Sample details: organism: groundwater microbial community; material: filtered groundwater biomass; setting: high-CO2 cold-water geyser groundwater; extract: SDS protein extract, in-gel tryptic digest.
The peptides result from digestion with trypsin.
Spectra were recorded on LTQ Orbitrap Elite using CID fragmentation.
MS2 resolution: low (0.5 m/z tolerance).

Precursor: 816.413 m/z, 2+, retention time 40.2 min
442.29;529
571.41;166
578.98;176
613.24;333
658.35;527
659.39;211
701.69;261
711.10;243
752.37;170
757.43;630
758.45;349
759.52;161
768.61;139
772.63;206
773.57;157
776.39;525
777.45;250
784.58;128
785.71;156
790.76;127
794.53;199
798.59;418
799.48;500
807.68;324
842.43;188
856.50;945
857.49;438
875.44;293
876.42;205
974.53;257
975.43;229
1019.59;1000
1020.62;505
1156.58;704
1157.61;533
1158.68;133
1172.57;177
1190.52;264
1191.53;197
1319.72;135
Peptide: PNTYHYVVSEPLGR
Reliability: 0.99
PTMs: none | Cleavages seen: 9 of 13 | Peptide ends: one end was not made by the enzyme
Peak assignments:
ion	m/z
y4	442.29
y5	571.41
y10++	578.98
b5	613.24
y6	658.35
y6 isotope	659.39
y12++	711.10
y7	757.43
y7 isotope	758.45
b6	776.39
b6 isotope	777.45
precursor-H2O++	807.68
y8	856.50
y8 isotope	857.49
b7	875.44
b7 isotope	876.42
b8	974.53
y9	1019.59
y9 isotope	1020.62
y10	1156.58
y10 isotope	1157.61
b10-H2O	1172.57
b10	1190.52
b10 isotope	1191.53
y11	1319.72